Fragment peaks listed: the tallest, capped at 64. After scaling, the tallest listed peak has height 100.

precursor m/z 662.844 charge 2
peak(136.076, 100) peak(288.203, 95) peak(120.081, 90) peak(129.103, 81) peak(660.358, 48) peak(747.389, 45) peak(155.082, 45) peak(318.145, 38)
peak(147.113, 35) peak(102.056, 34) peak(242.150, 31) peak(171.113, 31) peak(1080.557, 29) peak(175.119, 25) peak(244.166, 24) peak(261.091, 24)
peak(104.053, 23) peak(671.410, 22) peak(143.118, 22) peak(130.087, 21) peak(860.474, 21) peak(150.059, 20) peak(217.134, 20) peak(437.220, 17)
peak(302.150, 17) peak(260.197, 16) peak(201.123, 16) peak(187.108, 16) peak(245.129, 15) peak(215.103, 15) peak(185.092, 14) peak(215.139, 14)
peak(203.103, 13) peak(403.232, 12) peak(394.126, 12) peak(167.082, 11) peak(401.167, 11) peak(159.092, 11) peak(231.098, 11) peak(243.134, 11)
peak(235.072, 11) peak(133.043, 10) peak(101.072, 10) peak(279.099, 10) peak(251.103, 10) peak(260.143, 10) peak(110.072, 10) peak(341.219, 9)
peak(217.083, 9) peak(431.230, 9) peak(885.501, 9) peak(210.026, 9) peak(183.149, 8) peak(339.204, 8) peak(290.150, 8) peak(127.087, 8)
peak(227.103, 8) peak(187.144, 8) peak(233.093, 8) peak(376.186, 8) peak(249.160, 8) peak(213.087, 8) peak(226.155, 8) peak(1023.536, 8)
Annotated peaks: imm. E = 102.056, imm. F = 120.081, y1-H2O = 129.103, y1-NH3 = 130.087, imm. Y = 136.076, y1 = 147.113, a2 = 217.134, b2 = 245.129, y2 = 260.197, b3 = 302.150, internal PGY = 318.145, internal PSSE = 401.167, internal PGYI = 431.230, y6 = 660.358, y7 = 747.389, y8 = 860.474, y9 = 1023.536, y10 = 1080.557
ID: FPGYISPSSELK
P(correct): 50%
Other possibilities: FPGYISPSSEIK, probability 50%

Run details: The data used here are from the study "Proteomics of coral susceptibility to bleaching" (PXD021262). The study asks how coral proteomes relate to susceptibility to thermal bleaching. Colonies of Montipora capitata were split in half; one half was heated to 30°C to induce bleaching while the other stayed at ambient 25°C, and samples were taken before bleaching and at time points through recovery. Recorded for this sample: organism: Montipora capitata; material: coral tissue and skeletal matrix. Peptides were generated by digestion with trypsin. Measured on Q Exactive (HCD).